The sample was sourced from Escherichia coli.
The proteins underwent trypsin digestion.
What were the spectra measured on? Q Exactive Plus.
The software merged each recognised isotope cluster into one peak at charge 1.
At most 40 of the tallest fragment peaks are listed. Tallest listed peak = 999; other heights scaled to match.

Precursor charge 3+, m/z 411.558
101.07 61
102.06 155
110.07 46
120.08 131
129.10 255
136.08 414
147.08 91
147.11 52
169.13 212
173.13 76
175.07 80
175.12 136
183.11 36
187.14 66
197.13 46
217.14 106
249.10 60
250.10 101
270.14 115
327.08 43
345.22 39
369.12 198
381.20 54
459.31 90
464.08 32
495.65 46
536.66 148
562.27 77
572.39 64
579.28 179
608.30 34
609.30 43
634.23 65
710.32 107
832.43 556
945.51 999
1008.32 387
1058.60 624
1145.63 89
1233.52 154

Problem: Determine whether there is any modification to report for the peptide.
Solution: Nope.

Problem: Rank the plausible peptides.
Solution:
1) SSILAAEETRR 99%

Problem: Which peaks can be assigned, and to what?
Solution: 175.12 = y_1 | 381.20 = y_6++ | 832.43 = y_7 | 945.51 = y_8 | 1058.60 = y_9 | 1145.63 = y_10 | 175.07 = b_2 | 270.14 = b_3-H2O | 147.08 = a_2 | 102.06 = imm. E

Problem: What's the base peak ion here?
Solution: m/z 945.51 is labelled y_8, which refers to the last 8 residues (LAAEETRR), charge 1+.

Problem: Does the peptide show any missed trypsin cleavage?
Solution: 1 (after R10).

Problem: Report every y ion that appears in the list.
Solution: y1, y6, y7, y8, y9 and y10.